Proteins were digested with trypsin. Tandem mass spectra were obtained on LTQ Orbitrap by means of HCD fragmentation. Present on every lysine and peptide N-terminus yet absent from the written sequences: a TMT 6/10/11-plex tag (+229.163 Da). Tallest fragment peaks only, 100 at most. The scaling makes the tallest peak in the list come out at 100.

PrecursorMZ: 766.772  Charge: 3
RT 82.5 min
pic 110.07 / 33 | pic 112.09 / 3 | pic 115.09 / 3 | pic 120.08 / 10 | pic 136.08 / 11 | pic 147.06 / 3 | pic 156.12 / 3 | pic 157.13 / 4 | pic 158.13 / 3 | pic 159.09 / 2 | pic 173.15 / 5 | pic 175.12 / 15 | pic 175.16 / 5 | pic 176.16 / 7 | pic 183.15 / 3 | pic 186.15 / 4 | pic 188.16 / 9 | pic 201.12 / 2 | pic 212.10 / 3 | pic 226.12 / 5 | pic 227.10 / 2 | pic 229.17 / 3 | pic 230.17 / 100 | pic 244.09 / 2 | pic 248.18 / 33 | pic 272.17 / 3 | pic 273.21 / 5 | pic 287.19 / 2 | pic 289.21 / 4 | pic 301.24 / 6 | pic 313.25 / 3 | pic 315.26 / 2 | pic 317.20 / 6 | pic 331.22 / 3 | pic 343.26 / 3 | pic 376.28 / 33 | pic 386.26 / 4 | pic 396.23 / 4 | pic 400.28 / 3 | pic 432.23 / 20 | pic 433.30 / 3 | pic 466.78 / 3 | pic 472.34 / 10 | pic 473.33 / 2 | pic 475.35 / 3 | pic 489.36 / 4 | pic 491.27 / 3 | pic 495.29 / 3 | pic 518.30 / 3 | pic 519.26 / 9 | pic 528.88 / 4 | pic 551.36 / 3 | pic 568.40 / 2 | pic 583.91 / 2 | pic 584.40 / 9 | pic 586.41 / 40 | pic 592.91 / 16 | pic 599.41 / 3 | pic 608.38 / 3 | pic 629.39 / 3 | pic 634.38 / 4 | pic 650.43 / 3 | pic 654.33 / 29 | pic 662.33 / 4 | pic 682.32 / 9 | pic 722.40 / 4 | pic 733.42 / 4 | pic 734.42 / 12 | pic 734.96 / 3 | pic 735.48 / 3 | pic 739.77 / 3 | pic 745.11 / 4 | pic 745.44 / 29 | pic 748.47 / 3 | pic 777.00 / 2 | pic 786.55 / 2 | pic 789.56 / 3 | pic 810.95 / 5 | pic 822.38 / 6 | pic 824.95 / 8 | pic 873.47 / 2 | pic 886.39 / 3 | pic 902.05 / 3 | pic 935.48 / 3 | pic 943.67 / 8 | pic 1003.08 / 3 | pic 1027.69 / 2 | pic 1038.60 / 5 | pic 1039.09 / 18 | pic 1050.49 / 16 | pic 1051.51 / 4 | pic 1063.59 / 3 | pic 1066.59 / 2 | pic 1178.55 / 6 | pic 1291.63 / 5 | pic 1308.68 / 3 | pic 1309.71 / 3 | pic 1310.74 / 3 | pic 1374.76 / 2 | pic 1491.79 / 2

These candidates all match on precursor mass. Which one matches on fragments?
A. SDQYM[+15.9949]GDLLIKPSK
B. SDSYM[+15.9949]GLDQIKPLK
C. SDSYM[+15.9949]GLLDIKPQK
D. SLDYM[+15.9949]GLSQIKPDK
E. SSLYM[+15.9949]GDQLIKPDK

Option B: SDSYM[+15.9949]GLDQIKPLK.

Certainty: very high, 99%
Ion assignments: y1 +K 376.28; y2 +L 489.36; y3 +P 586.41; y4 +K 943.67; y4^2 472.34; y5^2 +I 528.88; y6^2 +Q 592.91; y7^2 +D 650.43; y9^2 +GL 735.48; b1 +S 317.20; b2 +D 432.23; b3 +S 519.26; b4 +Y 682.32; y3-18 568.40; y6-17^2 584.40; b6-64 822.38; b7-64 935.48; b8-64 1050.49; b9-64 1178.55; b10-64 1291.63; a1 289.21; a3 491.27; a4 654.33; p-64^3 745.44; QIK internal 599.41; imm. Y 136.08; whole tag 230.17